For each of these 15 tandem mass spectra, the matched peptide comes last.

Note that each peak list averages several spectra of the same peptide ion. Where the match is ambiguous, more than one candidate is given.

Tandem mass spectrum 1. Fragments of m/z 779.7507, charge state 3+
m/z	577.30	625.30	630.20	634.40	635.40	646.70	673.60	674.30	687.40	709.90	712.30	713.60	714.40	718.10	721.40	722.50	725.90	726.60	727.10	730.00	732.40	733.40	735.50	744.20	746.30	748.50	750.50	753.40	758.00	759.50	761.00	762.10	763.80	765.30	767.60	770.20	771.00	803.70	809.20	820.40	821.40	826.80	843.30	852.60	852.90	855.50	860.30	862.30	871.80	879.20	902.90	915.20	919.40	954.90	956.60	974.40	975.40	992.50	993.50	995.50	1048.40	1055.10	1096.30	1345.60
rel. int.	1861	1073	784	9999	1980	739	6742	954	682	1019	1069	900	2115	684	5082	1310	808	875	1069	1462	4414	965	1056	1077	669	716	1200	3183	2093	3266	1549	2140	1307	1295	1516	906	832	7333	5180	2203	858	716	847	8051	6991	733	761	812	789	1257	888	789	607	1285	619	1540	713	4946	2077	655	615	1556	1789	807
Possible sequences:
- FSASPELFISPIEVVSGPYGLK: 0.99
PTMs: none | Theoretical neutral mass: 2336.2304 Da | Explained intensity: 63%
Matched peaks: y5 at 577.30; y12++ at 630.20; y6 at 634.40; y6 isotope at 635.40; y13++ at 673.60; b13++ at 709.90; b7-H2O at 714.40; y7 at 721.40; y7 isotope at 722.50; y14++ at 730.00; b7 at 732.40; b7 isotope at 733.40; b14-H2O++ at 750.50; b14++ at 759.50; y15++ at 803.70; b15++ at 809.20; y8 at 820.40; y8 isotope at 821.40; b16++ at 852.60; y16++ at 860.30; y9 at 919.40; b9-H2O at 974.40; b9-H2O isotope at 975.40; b9 at 992.50; b9 isotope at 993.50; b21++ at 1096.30; y13 at 1345.60

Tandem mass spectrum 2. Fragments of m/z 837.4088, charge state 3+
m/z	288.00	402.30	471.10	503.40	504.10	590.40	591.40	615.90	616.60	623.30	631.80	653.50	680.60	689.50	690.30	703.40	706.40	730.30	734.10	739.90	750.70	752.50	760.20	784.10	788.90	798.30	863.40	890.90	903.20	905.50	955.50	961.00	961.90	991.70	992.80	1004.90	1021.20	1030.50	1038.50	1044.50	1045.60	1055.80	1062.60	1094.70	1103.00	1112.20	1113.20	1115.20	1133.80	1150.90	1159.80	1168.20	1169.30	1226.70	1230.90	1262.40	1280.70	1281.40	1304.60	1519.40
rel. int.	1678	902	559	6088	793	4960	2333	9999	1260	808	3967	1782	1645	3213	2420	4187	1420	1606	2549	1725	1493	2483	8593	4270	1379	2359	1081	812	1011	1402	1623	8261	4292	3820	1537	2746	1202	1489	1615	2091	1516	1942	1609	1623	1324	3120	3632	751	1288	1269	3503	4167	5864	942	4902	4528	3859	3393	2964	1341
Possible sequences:
- GLTQSNETSNTFPAASSNISSQLR: 0.99
PTMs: none | Theoretical neutral mass: 2509.2045 Da | Explained intensity: 53%
Matched peaks: y4 at 503.40; y5 at 590.40; y5 isotope at 591.40; y12++ at 615.90; b12-H2O++ at 631.80; b13-H2O++ or y13-H2O++ at 680.60; y13++ or b13++ at 689.50; y6 at 703.40; b7 at 730.30; y14++ at 739.90; b15++ at 760.20; y17++ at 890.90; y18++ at 955.50; b19++ at 961.00; y9 at 991.70; y9 isotope at 992.80; b20++ at 1004.90; y10 at 1062.60; b22++ at 1112.20; y11 or b11 at 1133.80; b23-H2O++ at 1159.80; y12 at 1230.90; b12 at 1280.70

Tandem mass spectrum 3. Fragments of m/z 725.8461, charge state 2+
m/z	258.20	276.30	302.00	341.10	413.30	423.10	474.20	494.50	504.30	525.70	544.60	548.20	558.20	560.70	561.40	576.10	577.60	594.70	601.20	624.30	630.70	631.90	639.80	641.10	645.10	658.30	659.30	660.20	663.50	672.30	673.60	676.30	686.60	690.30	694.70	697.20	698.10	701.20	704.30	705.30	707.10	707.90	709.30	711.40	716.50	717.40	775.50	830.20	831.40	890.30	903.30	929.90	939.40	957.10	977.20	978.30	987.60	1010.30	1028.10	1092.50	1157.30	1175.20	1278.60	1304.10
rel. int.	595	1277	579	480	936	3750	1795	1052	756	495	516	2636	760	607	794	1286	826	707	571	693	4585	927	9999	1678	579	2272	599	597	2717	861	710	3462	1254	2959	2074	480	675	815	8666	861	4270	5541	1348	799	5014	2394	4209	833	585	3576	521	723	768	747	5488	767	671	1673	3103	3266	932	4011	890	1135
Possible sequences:
- ATWDSDAPLAFEK: 0.99
PTMs: none | Theoretical neutral mass: 1449.6776 Da | Explained intensity: 55%
Matched peaks: y2 at 276.30; b3-H2O at 341.10; y3 at 423.10; b4 at 474.20; y11++ at 639.80; b6-H2O at 658.30; b6-H2O isotope at 659.30; b6 at 676.30; y12++ at 690.30; y6 at 704.30; y6 isotope at 705.30; precursor-H2O++ at 716.50; y7 at 775.50; y8 at 890.30; b9-H2O at 939.40; y9 at 977.20; y9 isotope at 978.30; b10-H2O at 1010.30; y10 at 1092.50; b11-H2O at 1157.30; b11 at 1175.20; y11 at 1278.60

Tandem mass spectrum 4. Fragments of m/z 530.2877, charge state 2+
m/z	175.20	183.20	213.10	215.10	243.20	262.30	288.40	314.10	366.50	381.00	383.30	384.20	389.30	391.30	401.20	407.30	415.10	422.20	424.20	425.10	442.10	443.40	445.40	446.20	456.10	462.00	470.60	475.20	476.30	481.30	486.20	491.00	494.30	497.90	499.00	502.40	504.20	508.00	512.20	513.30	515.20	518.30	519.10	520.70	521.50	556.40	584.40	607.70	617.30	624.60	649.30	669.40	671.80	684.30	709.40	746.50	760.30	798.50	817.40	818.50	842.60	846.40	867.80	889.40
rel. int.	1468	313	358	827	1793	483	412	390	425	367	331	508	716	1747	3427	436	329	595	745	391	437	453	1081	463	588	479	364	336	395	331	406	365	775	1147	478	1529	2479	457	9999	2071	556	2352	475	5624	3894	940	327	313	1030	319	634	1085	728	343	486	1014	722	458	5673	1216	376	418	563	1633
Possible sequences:
- IEAEILESR: 0.99
PTMs: none | Theoretical neutral mass: 1058.5608 Da | Explained intensity: 29%
Matched peaks: y1 at 175.20; a2 at 215.10; b2 at 243.20; y2 at 262.30; y3 at 391.30; b4 at 443.40; y4 at 504.20; b5 at 556.40; y5 at 617.30; b6 at 669.40; y6 at 746.50; b7 at 798.50; y7 at 817.40; y7 isotope at 818.50

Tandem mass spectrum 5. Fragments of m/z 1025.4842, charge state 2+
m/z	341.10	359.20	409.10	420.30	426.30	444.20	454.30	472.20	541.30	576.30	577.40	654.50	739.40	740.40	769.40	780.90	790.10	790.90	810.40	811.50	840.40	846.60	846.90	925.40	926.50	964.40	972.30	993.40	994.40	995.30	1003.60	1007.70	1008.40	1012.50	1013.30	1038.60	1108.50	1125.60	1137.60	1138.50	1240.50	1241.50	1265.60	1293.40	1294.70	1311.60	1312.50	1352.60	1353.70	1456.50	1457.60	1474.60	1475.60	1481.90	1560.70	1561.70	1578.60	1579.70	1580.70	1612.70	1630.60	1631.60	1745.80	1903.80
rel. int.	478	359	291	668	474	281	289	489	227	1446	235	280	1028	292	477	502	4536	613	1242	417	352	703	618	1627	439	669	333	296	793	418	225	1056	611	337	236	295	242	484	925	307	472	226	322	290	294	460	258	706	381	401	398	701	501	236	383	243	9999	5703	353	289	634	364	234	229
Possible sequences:
- ENDIPESQVLDAYGVDASK: 0.99
PTMs: none | Theoretical neutral mass: 2048.9538 Da | Explained intensity: 79%
Matched peaks: b3-H2O at 341.10; b3 at 359.20; y4 at 420.30; a4 at 444.20; b4 at 472.20; a5 at 541.30; y6 at 576.30; y6 isotope at 577.40; y7 at 739.40; y7 isotope at 740.40; y15++ at 790.10; y8 at 810.40; y8 isotope at 811.50; y16++ at 846.60; y9 at 925.40; y9 isotope at 926.50; b9-H2O at 994.40; b9-H2O isotope at 995.30; b9 at 1012.50; y10 at 1038.60; b10-NH3 at 1108.50; b10 at 1125.60; y11 at 1137.60; y11 isotope at 1138.50; b11 at 1240.50; b11 isotope at 1241.50; y12 at 1265.60; b12-NH3 at 1294.70; b12 at 1311.60; b12 isotope at 1312.50; y13 at 1352.60; y13 isotope at 1353.70; b13 at 1474.60; b13 isotope at 1475.60; y15-H2O at 1560.70; y15 at 1578.60; y15 isotope at 1579.70; b15-H2O at 1612.70; b16 at 1745.80

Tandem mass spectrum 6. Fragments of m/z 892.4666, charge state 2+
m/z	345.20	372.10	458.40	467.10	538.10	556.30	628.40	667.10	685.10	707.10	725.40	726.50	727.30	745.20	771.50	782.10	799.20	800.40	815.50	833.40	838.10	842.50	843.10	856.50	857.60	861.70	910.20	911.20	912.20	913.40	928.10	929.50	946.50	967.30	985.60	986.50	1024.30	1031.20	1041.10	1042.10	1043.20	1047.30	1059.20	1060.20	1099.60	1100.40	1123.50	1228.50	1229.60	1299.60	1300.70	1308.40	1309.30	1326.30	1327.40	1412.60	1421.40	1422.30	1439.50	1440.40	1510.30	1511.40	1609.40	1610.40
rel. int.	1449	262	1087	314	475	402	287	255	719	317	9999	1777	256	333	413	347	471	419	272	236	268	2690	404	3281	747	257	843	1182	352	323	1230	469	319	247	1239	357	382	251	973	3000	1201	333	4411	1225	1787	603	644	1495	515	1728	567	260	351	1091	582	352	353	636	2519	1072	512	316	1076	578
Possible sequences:
- ELEIAENEMPGLIAVR: 0.99
PTMs: none | Theoretical neutral mass: 1782.9186 Da | Explained intensity: 72%
Matched peaks: y3 at 345.20; b3 at 372.10; y4 at 458.40; b4-H2O at 467.10; b5-H2O at 538.10; b5 at 556.30; y6 at 628.40; b6-H2O at 667.10; b6 at 685.10; y7 at 725.40; y7 isotope at 726.50; b7 at 799.20; y8 at 856.50; y8 isotope at 857.60; b8-H2O at 910.20; b8-NH3 at 911.20; b8-NH3 isotope at 912.20; b8 at 928.10; y9-H2O at 967.30; y9 at 985.60; y9 isotope at 986.50; b9 at 1059.20; b9 isotope at 1060.20; y10 at 1099.60; y10 isotope at 1100.40; y11 at 1228.50; y11 isotope at 1229.60; y12 at 1299.60; y12 isotope at 1300.70; b12-H2O at 1308.40; b12 at 1326.30; b12 isotope at 1327.40; y13 at 1412.60; b13 at 1439.50; b13 isotope at 1440.40

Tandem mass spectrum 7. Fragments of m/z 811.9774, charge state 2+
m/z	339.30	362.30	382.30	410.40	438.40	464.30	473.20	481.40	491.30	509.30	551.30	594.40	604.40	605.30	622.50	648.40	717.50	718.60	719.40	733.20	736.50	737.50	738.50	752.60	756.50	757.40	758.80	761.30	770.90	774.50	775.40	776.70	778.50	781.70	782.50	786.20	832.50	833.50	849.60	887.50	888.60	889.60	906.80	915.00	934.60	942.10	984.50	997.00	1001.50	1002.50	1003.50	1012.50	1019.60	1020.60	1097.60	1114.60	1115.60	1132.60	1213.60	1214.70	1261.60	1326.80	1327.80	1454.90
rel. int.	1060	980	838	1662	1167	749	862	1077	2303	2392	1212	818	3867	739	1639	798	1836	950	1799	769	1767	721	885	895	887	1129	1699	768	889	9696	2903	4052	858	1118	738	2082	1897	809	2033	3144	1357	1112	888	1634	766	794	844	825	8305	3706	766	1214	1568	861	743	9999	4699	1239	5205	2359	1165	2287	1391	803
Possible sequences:
- APGALVLNIGILENTK: 0.99
PTMs: none | Theoretical neutral mass: 1621.9403 Da | Explained intensity: 77%
Matched peaks: y3 at 362.30; a5 at 382.30; b5 at 410.40; y4-H2O at 473.20; a6 at 481.40; y4 or b6-H2O at 491.30; b6 at 509.30; a7 at 594.40; y5 at 604.40; y5 isotope at 605.30; b7 at 622.50; y6 at 717.50; y6 isotope at 718.60; b8 at 736.50; b8 isotope at 737.50; y7-H2O at 756.50; y7-NH3 at 757.40; y7 at 774.50; y7 isotope at 775.40; y15++ at 776.70; b9-NH3 at 832.50; b9-NH3 isotope at 833.50; b9 at 849.60; y8 at 887.50; y9-NH3 at 984.50; y9 at 1001.50; y9 isotope at 1002.50; b11 at 1019.60; b11 isotope at 1020.60; y10-NH3 at 1097.60; y10 at 1114.60; y10 isotope at 1115.60; b12 at 1132.60; y11 at 1213.60; y11 isotope at 1214.70; y12 at 1326.80; y12 isotope at 1327.80; y14 at 1454.90

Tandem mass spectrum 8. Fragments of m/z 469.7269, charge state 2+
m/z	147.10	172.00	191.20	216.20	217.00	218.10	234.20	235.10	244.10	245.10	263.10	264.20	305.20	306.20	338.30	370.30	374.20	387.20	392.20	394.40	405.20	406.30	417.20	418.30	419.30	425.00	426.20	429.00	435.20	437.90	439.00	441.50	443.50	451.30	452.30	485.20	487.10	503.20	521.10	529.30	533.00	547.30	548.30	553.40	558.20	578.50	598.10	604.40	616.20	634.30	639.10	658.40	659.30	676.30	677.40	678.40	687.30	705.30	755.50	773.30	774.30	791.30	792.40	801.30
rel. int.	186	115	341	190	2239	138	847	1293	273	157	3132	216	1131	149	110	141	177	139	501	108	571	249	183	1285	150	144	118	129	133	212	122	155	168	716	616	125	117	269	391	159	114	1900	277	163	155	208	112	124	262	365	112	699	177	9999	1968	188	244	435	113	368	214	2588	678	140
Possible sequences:
- FDEELASK: 0.99
PTMs: none | Theoretical neutral mass: 937.4393 Da | Explained intensity: 72%
Matched peaks: y2 at 234.20; a2 at 235.10; b2 at 263.10; y3 at 305.20; b3 at 392.20; y4 at 418.30; y4 isotope at 419.30; b4-H2O at 503.20; b4 at 521.10; y5 at 547.30; y5 isotope at 548.30; b5-H2O at 616.20; b5 at 634.30; y6-H2O at 658.40; y6 at 676.30; y6 isotope at 677.40; b6-H2O at 687.30; b6 at 705.30; y7-H2O at 773.30; y7 at 791.30

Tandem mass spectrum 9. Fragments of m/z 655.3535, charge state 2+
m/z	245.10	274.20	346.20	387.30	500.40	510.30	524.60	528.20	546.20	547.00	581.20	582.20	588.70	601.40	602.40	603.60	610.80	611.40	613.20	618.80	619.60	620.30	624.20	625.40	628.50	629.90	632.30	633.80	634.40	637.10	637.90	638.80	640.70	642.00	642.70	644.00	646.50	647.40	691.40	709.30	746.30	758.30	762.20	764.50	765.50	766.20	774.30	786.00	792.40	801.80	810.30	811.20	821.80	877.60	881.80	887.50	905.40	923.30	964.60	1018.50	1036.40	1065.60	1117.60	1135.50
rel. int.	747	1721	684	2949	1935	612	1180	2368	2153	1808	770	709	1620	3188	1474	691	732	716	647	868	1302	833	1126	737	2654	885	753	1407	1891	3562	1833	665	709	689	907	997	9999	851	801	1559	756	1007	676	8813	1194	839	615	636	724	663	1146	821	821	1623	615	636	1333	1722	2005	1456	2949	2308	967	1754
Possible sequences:
- DETSLYTLLVR: 0.99
PTMs: none | Theoretical neutral mass: 1308.6925 Da | Explained intensity: 58%
Matched peaks: b2 at 245.10; y2 at 274.20; b3 at 346.20; y3 at 387.30; y4 at 500.40; b5-H2O at 528.20; b5 at 546.20; y5 at 601.40; y5 isotope at 602.40; precursor-H2O++ at 646.50; b6 at 709.30; y6 at 764.50; y6 isotope at 765.50; b7-H2O at 792.40; b7 at 810.30; y7 at 877.60; b8-H2O at 905.40; b8 at 923.30; y8 at 964.60; b9-H2O at 1018.50; b9 at 1036.40; y9 at 1065.60; b10-H2O at 1117.60; b10 at 1135.50

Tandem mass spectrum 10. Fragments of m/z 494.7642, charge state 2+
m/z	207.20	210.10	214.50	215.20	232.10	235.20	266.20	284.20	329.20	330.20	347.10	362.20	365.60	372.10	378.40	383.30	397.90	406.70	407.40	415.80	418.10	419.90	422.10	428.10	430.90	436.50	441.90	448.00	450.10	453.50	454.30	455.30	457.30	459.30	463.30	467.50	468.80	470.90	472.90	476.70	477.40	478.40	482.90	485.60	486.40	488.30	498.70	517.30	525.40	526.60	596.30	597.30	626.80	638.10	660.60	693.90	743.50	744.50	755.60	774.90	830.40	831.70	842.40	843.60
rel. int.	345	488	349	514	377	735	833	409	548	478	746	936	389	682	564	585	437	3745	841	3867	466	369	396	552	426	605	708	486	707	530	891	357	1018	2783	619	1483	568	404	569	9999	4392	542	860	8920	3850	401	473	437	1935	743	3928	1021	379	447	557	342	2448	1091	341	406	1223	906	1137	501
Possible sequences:
- ASSFAAAVHK: 0.99
PTMs: none | Theoretical neutral mass: 987.5138 Da | Explained intensity: 42%
Matched peaks: y2-H2O at 266.20; y2 at 284.20; y3 at 383.30; y8++ at 415.80; y4 at 454.30; y4 isotope at 455.30; y9++ at 459.30; precursor-H2O++ at 485.60; b6-H2O at 517.30; y5 at 525.40; y5 isotope at 526.60; y6 at 596.30; y6 isotope at 597.30; y7 at 743.50; y7 isotope at 744.50; y8 at 830.40; b9 at 842.40; b9 isotope at 843.60

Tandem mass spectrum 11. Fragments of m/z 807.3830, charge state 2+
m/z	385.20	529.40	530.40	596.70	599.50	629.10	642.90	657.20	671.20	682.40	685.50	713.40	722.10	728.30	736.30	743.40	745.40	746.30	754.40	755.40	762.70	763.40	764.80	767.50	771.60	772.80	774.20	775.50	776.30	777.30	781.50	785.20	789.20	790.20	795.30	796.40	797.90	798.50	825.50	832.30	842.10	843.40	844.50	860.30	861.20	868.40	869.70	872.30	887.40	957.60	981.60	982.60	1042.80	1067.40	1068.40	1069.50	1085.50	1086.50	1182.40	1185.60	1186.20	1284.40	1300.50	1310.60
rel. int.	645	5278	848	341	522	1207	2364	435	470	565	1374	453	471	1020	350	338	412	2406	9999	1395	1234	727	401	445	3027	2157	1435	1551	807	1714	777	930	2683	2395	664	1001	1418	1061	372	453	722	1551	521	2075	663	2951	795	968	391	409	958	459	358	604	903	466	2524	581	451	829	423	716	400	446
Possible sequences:
- DELAGM[Oxidation]LNPQPQER: 0.99
PTMs: oxidation on M6 | Theoretical neutral mass: 1612.7515 Da | Explained intensity: 53%
Matched peaks: y4 at 529.40; y4 isotope at 530.40; y11++ at 629.10; y5 at 657.20; y12++ at 685.50; b7-H2O at 728.30; y6-H2O at 736.30; b7 at 746.30; y6 at 754.40; y6 isotope at 755.40; precursor-H2O++ at 798.50; b8-NH3 at 843.40; b8-NH3 isotope at 844.50; b8 at 860.30; b8 isotope at 861.20; y7 at 868.40; y8 at 981.60; y8 isotope at 982.60; b10-H2O at 1067.40; b10-NH3 at 1068.40; b10-NH3 isotope at 1069.50; b10 at 1085.50; b10 isotope at 1086.50; y10 at 1185.60; b12 at 1310.60

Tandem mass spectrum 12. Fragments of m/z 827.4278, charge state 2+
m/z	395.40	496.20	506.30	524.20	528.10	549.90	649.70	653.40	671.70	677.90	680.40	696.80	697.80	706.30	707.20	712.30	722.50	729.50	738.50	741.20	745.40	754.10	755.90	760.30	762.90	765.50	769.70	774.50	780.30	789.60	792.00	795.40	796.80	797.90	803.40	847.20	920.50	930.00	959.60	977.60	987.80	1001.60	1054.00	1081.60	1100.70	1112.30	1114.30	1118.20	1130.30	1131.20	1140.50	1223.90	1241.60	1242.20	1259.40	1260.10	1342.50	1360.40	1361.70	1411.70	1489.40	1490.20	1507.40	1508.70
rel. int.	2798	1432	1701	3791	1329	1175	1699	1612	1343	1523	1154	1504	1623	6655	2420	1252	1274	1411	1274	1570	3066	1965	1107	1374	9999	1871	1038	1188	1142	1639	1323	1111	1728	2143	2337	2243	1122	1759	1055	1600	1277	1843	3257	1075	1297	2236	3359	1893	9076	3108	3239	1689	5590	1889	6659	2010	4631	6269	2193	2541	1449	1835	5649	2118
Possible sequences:
- ELGLTYRPAEETFK: 0.99
PTMs: none | Theoretical neutral mass: 1652.8410 Da | Explained intensity: 45%
Matched peaks: y3 or b4-H2O at 395.40; b5-H2O at 496.20; y4 at 524.20; y5 at 653.40; y11++ at 677.90; y12++ at 706.30; y13++ at 762.90; y7-H2O at 803.40; y8 at 977.60; b9 at 1001.60; b10 at 1130.30; b10 isotope at 1131.20; y9 at 1140.50; y10 at 1241.60; b11 at 1259.40; b12 at 1360.40; y12 at 1411.70

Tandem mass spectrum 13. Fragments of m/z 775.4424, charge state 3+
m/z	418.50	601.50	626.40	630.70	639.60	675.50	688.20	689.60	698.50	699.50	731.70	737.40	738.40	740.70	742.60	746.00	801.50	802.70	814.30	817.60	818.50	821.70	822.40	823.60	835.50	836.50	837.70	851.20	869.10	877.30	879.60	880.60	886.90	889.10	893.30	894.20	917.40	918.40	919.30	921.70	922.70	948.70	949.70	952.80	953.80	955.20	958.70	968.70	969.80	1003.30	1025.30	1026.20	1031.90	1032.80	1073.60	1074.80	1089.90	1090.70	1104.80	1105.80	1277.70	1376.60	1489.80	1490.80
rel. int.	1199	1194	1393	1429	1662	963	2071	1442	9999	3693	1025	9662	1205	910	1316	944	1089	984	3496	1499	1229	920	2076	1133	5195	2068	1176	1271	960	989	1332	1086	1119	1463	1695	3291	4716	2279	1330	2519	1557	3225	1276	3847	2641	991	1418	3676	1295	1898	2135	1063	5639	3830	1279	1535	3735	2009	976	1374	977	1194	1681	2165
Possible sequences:
- DFGTAGIRVGVFGVLHPLVLEK: 0.99
PTMs: none | Theoretical neutral mass: 2323.3052 Da | Explained intensity: 55%
Matched peaks: y5 at 601.50; y11++ at 626.40; b13++ at 639.60; y6 at 698.50; y6 isotope at 699.50; y21+++ at 737.40; b16++ at 814.30; y7 at 835.50; y7 isotope at 836.50; b9 or y17++ at 917.40; y8 at 948.70; y8 isotope at 949.70; y18++ at 952.80; b19++ at 968.70; y19++ at 1003.30; b20++ at 1025.30; y20++ at 1031.90; b11 at 1073.60; b21++ at 1089.90; y10 at 1104.80; b13 at 1277.70; b14 at 1376.60; b15 at 1489.80

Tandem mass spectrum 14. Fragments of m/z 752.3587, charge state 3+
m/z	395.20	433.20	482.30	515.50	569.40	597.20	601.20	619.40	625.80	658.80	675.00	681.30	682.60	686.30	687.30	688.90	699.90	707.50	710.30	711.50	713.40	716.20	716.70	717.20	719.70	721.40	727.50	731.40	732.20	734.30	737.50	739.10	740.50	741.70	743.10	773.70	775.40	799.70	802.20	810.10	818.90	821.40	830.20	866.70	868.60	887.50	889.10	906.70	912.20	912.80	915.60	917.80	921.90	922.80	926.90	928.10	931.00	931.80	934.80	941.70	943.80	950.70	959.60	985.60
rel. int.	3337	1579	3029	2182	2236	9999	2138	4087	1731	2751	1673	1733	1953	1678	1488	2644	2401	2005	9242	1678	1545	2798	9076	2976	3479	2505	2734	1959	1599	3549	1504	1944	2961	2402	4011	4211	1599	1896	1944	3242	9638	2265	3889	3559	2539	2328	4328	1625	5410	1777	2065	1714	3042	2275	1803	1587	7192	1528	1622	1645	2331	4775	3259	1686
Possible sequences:
- GDLFSVGSGSTFAYGVLDSGYR: 0.99
PTMs: none | Theoretical neutral mass: 2254.0542 Da | Explained intensity: 43%
Matched peaks: y3 at 395.20; b4 at 433.20; y4 at 482.30; y5 at 597.20; b6 at 619.40; y12++ at 675.00; y6 at 710.30; b16++ at 773.70; y16++ at 818.90; b17++ at 830.20; y8 at 866.70; y17++ at 868.60; b18++ at 887.50; y18++ at 912.20; b19++ at 931.00; b20-H2O++ at 950.70; b20++ at 959.60; y19++ at 985.60

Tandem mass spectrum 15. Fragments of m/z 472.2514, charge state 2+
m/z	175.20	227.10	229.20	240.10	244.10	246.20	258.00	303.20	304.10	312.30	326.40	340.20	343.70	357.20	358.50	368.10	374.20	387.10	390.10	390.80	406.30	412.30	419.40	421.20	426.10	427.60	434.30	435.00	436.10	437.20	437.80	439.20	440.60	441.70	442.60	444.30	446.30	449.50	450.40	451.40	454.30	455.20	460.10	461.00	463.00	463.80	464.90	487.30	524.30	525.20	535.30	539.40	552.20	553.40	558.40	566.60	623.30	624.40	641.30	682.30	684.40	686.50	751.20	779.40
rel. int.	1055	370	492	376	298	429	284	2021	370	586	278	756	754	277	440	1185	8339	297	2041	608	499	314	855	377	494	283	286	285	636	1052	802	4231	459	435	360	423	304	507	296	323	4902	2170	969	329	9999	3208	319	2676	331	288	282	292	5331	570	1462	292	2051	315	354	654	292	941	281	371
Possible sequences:
- EQQALAQR: 0.99
PTMs: none | Theoretical neutral mass: 942.4883 Da | Explained intensity: 48%
Matched peaks: y1 at 175.20; b2-H2O at 240.10; y2 at 303.20; y3-NH3 at 357.20; b3-H2O at 368.10; y3 at 374.20; b4-H2O at 439.20; precursor-H2O++ at 463.00; y4 at 487.30; y5 at 558.40; b6-H2O at 623.30; b6 at 641.30; y6 at 686.50

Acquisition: The sample analysed here came from Schizosaccharomyces pombe. Precursors were fragmented using CID. The fragment scans are low resolution (about ±0.5 m/z).